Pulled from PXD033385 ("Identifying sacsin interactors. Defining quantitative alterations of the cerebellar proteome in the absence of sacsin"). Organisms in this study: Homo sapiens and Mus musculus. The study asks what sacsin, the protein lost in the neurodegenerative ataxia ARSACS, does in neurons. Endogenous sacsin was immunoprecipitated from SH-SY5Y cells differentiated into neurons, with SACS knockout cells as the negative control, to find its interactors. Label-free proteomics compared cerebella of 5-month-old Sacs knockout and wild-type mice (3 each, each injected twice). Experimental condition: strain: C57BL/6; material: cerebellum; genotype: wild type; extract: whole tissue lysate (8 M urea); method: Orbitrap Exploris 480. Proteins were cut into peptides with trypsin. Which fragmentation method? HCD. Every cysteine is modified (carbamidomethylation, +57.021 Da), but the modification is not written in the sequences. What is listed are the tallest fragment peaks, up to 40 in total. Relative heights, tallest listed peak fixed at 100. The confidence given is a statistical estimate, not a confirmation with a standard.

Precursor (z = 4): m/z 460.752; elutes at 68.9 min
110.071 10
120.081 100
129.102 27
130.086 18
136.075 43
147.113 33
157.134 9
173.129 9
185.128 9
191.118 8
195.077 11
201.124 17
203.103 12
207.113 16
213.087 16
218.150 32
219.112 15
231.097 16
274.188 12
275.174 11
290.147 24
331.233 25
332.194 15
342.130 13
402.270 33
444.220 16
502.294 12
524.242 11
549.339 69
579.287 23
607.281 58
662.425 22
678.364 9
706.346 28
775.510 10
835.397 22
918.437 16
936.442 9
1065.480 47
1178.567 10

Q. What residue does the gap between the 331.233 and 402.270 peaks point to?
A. They sit 71.037 apart, and that matches alanine (A) (residue mass 71.037).

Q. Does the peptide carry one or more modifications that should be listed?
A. None to report.

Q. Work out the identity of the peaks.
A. immonium F 120.08 | y1-H2O 129.10 | y1-NH3 130.09 | immonium Y 136.08 | y1 147.11 | internal AL-CO 157.13 | internal AL 185.13 | internal FA-CO 191.12 | y2-NH3 201.12 | internal ET-CO 203.10 | internal ET-H2O 213.09 | y2 218.15 | internal FA 219.11 | internal ET 231.10 | y5++ 275.17 | y3 331.23 | internal IFA 332.19 | y4 402.27 | b4 444.22 | b9-H2O++ 524.24 | y5 549.34 | a5 579.29 | b5 607.28 | y6 662.43 | b6 706.35 | y7 775.51 | b7 835.40 | b8-H2O 918.44 | b8 936.44 | b9 1065.48 | b10 1178.57

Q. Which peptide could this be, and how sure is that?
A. ARESYVETELIFALAK
Confidence: 99%

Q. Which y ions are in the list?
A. y1, y2, y3, y4, y5, y6 and y7.

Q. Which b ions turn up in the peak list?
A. b4, b5, b6, b7, b8, b9 and b10.